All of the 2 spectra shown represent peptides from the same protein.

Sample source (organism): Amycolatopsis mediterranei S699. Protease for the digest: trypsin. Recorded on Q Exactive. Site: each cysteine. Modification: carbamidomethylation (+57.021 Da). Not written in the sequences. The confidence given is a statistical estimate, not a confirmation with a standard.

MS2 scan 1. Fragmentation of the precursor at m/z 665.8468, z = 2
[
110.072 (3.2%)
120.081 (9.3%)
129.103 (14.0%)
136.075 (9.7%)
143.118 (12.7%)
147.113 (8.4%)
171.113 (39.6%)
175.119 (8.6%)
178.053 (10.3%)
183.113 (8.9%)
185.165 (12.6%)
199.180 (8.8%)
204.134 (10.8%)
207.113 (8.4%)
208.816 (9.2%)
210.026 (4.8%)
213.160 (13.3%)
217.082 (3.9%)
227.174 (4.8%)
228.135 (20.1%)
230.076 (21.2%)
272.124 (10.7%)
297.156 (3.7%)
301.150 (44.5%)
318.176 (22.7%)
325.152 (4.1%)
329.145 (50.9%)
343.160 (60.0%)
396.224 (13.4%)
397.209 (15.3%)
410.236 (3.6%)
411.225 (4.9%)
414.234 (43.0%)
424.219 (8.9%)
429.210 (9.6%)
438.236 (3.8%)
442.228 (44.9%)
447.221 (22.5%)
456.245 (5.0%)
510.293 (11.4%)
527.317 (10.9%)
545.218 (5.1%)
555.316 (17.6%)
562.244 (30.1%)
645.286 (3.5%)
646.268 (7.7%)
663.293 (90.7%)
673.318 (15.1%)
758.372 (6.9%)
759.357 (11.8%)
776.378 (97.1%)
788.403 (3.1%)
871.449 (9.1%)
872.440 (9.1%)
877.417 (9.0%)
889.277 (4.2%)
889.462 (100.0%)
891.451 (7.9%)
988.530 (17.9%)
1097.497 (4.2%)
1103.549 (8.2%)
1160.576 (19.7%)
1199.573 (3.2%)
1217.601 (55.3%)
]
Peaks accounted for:
129.103,y1-18
143.118,a2
147.113,y1
171.113,b2
185.165,internal VL-28
199.180,internal LL-28
204.134,y2
213.160,internal VL
217.082,internal TD
227.174,internal LL
228.135,b3
230.076,internal GGD
272.124,internal GDV
301.150,y3-17
318.176,y3
325.152,b4-18
329.145,internal GGDV
343.160,b4
414.234,a5
424.219,b5-18
429.210,y4-18
442.228,b5
447.221,y4
527.317,a6
545.218,y5-17
555.316,b6
562.244,y5
645.286,y6-18
646.268,y6-17
663.293,y6
758.372,y7-18
759.357,y7-17
776.378,y7
871.449,y8-18
872.440,y8-17
889.462,y8
988.530,y9
1103.549,y10
1160.576,y11
1217.601,y12
Ranking:
1. IGGDVLLTDENGK | 99%

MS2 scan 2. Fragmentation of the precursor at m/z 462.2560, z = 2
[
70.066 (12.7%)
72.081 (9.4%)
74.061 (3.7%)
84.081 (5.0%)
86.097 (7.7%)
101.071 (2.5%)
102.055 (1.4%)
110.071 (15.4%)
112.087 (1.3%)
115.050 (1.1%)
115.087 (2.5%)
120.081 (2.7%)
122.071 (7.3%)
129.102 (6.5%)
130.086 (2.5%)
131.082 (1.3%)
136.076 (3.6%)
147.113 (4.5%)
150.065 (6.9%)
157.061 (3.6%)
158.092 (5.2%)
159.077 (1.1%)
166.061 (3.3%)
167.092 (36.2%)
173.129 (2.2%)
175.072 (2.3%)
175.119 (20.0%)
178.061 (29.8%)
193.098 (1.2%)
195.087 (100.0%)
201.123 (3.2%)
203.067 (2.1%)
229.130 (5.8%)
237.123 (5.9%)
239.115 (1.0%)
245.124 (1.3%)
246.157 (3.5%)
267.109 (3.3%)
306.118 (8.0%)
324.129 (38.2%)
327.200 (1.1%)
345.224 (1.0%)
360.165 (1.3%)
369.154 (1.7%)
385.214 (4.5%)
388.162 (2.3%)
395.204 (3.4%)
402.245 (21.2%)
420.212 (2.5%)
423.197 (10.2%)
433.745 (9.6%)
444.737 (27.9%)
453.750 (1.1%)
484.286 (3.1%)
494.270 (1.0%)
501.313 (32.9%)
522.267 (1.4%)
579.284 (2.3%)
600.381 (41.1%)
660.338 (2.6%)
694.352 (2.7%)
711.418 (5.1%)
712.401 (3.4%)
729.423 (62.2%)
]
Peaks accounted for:
72.081,immonium V
102.055,immonium E
110.071,immonium H
112.087,immonium R-17
158.092,y1-17
167.092,a2
175.119,y1
195.087,b2
229.130,y2-17
239.115,internal HE-28
246.157,y2
267.109,internal HE
306.118,b3-18
324.129,b3
327.200,internal VGVA
345.224,y3
385.214,y4-17
395.204,a4
402.245,y4
423.197,b4
433.745,y8^2+
484.286,y5-17
494.270,a5
501.313,y5
522.267,b5
579.284,b6
600.381,y6
711.418,y7-18
712.401,y7-17
729.423,y7
Ranking:
1. GHEVVGVAR | 99%

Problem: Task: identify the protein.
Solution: NAD-dependent epimerase/dehydratase (RAM_42305, A0A9R0P5X8).

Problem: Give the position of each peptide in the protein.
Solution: GHEVVGVAR (25-33), IGGDVLLTDENGK (171-183).

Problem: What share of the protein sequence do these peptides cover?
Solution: Covered: 22 of 213 residues = 10%.